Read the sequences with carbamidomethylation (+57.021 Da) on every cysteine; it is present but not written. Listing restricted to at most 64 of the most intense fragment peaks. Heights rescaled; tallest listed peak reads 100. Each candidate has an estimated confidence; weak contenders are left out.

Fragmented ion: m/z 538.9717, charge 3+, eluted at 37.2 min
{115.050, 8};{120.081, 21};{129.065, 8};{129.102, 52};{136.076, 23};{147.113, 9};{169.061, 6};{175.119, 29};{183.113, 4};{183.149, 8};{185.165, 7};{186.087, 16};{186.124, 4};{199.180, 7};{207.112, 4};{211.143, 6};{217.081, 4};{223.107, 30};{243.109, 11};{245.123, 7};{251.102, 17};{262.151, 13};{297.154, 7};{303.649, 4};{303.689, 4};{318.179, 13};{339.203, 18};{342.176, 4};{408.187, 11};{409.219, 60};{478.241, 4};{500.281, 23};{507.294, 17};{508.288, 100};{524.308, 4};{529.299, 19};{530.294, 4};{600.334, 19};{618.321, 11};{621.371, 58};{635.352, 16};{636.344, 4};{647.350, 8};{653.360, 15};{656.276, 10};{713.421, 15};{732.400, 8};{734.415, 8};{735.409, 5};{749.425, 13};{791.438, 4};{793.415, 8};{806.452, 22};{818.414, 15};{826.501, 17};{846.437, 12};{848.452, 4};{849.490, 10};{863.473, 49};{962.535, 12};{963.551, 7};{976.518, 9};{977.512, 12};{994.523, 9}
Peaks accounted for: 508.288 y4 | 409.219 y3 | 621.371 y5 | 863.473 y8 | 175.119 y1 | 806.452 y7 | 120.081 immonium F | 339.203 int(PLQ) | 507.294 b5-H2O | 635.352 b6-H2O | 186.087 int(GQ) | 653.360 b6 | 262.151 y2 | 749.425 y6 | 318.179 b6-H2O^2 | 962.535 y9 | 977.512 b10-NH3 | 243.109 int(GGQ) | 994.523 b10 | 976.518 b10-H2O | 183.149 int(PL-CO) | 732.400 y6-NH3 | 734.415 b7-H2O | 115.050 int(GG) | 297.154 b3-H2O | 245.123 y2-NH3 | 169.061 b2-H2O | 211.143 int(PL) | 735.409 b7-NH3 | 342.176 int(QVGG) | 186.124 int(GK) | 791.438 b8-H2O
Possible sequences:
* EGKPLQVGGQIVFSR (almost certain)
Formula: C72H119N21O21
Monoisotopic mass: 1613.8889 Da
Error: +2.7 ppm
Explained intensity: 61%
Backbone bonds with an ion: 9 of 14
Measured neutral mass: 1613.893 Da
Order not shown by the fragments: E1-Q6

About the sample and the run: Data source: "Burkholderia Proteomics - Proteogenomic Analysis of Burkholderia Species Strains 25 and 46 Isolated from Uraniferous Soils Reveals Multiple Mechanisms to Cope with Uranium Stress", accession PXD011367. Sampled organism(s): Burkholderia sp. H5.7(2011). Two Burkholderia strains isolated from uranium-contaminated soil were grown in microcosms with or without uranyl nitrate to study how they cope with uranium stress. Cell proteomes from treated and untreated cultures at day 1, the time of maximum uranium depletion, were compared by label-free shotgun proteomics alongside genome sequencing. Recorded for this sample: strain: SRS-46; genome: SAMN08567954; material: cells; treatment: uranyl nitrate; dose: 1000 µM uranium; time: 1 day; medium: 4 M medium with 0.04% yeast extract. Digestion protease: trypsin. The data come from Q Exactive.